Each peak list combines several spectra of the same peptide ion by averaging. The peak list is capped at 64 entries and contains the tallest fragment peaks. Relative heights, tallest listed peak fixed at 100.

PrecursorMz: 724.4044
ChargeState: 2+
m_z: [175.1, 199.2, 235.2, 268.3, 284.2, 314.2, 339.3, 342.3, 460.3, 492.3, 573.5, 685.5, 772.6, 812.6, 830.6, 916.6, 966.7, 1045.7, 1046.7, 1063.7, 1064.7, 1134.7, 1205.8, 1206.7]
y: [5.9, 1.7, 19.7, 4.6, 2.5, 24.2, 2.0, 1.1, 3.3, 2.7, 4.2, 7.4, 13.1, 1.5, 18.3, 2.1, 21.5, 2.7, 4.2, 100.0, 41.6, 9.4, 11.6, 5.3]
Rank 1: EIAAPHGSILGAVGR (confidence 99%)
Monoisotopic mass: 1446.7943 Da
Explained intensity: 79%
Backbone bonds with an ion: 7 of 14
Residues the ladder does not order: E1-I2, H6-G7, I9-G14
Ion assignments: [(175.1, "y_1 +R"), (685.5, "y_7"), (772.6, "y_8 +S"), (966.7, "y_10 +HG"), (1063.7, "y_11 +P"), (1134.7, "y_12 +A"), (1205.8, "y_13 +A"), (314.2, "b_3 +EIA"), (812.6, "y_9-NH3"), (1045.7, "y_11-H2O"), (1064.7, "y_11 isotope"), (1206.7, "y_13 isotope")]

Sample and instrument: The sample originates from Zea mays. The technique used to fragment the peptides was HCD. Fragment m/z values are accurate only to about 0.5.